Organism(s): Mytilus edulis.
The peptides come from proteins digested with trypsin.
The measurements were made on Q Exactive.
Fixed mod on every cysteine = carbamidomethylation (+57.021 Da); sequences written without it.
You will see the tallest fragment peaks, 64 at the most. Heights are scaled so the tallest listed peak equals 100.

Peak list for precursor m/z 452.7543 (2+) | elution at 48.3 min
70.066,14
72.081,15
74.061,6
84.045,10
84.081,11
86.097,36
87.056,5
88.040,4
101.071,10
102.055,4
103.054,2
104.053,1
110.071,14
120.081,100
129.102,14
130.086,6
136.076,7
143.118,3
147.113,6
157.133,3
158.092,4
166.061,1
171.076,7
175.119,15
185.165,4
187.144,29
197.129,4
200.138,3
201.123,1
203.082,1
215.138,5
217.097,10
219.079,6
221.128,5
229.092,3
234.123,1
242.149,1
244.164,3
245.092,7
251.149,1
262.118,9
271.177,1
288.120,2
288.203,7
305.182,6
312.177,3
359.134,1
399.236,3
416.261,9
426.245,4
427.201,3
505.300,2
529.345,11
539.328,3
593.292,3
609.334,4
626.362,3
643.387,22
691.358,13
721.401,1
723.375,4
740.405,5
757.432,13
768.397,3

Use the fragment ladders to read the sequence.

From precursor m/z 452.7543 and charge 2+, the neutral mass comes to 903.494 Da.

y ladder (C-terminus first), start = water + proton (19.018):
y1 175.119: +156.101 = R
y2 288.203: +113.084 = L/I
y3 416.261: +128.058 = Q
y4 529.345: +113.084 = L/I
y5 643.387: +114.042 = N
y6 757.432: +114.045 = N
Difference between MH+ and the last y ion: 147.07 = F

The matching sequence is FNNLQIR, which has a calculated mass of 903.493 Da. The masses do not tell L from I, so that choice is not read from the ladders.

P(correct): 0.99
Peak identities: 84.045 is Imm-Q-NH3, 86.097 is Imm-L/I, 87.056 is Imm-N, 101.071 is Imm-Q, 120.081 is Imm-F, 158.092 is y1-NH3, 175.119 is y1, 229.092 is int NN, 234.123 is a2, 242.149 is int LQ, 245.092 is b2-NH3, 262.118 is b2, 271.177 is y2-NH3, 288.203 is y2, 359.134 is b3-NH3, 399.236 is y3-NH3, 416.261 is y3, 529.345 is y4, 626.362 is y5-NH3, 643.387 is y5, 740.405 is y6-NH3, 757.432 is y6